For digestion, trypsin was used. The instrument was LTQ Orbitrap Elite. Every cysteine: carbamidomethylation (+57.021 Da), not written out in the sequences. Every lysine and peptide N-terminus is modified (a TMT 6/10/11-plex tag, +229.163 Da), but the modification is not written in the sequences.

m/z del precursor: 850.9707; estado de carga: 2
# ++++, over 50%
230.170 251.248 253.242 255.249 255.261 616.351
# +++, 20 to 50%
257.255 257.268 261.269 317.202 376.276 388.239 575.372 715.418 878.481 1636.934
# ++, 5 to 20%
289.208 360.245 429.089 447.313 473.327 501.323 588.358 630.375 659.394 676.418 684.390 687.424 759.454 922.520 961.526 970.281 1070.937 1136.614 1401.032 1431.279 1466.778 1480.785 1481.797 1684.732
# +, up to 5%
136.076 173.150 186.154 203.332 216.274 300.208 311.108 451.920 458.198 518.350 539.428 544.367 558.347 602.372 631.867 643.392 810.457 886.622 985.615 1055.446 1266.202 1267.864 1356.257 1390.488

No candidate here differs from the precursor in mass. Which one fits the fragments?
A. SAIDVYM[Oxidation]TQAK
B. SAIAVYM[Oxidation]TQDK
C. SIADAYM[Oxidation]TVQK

Option A, SAIDVYM[Oxidation]TQAK.

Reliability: near certain
Peak annotations: imm Y 136.076, whole tag 230.170, a1 289.208, b1 317.202, a2 360.245, y1 376.276, b2 388.239, y2 447.313, a3 473.327, b3 501.323, y3-NH3 558.347, y3 575.372, a4 588.358, b4 616.351, y4-NH3 659.394, y4 676.418, a5 687.424, b5 715.418, y5-CH4SO 759.454, b6 878.481, y6-CH4SO 922.520, y8-CH4SO 1136.614